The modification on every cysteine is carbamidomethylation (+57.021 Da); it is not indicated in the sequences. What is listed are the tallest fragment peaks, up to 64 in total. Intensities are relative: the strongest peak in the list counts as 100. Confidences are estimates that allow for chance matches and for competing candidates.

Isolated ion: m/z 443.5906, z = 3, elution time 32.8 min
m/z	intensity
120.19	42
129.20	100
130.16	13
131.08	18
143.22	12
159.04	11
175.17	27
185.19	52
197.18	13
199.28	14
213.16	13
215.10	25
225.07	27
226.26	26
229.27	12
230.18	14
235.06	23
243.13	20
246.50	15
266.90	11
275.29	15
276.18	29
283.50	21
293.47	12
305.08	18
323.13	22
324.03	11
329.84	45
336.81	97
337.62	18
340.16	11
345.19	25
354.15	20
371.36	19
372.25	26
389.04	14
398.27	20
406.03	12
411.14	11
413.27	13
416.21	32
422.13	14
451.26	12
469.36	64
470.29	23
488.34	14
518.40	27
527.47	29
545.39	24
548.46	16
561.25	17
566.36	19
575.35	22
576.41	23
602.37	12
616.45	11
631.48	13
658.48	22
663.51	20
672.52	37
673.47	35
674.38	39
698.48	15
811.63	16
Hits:
1. FKLELDNPPKK (0.99)
Modifications: none | Formula: C62H101N15O17 | Backbone bonds with an ion: 6 of 10 | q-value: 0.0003 | Taxon: Methylorubrum extorquens | Measured neutral mass: 1327.750 Da | Order not shown by the fragments: F1-K2, L3-E4, D6-N7
Annotated peaks:
| m/z | ion |
|---|---|
| 120.19 | imm. F |
| 129.20 | y1-H2O |
| 275.29 | y2 |
| 276.18 | b2 |
| 372.25 | y3 |
| 469.36 | y4 |
| 470.29 | y4 M+1 |
| 518.40 | b4 |
| 527.47 | y9++ |
| 631.48 | b5 |
| 698.48 | y6 |
| 811.63 | y7 |

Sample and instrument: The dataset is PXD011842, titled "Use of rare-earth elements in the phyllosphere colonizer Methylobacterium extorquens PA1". The specimen is from Methylorubrum extorquens PA1. Sample conditions: strain: PA1; material: bacterial cells. Digested with trypsin. Note that the data were acquired on Orbitrap Fusion with HCD fragmentation. Fragment m/z values are accurate only to about 0.5.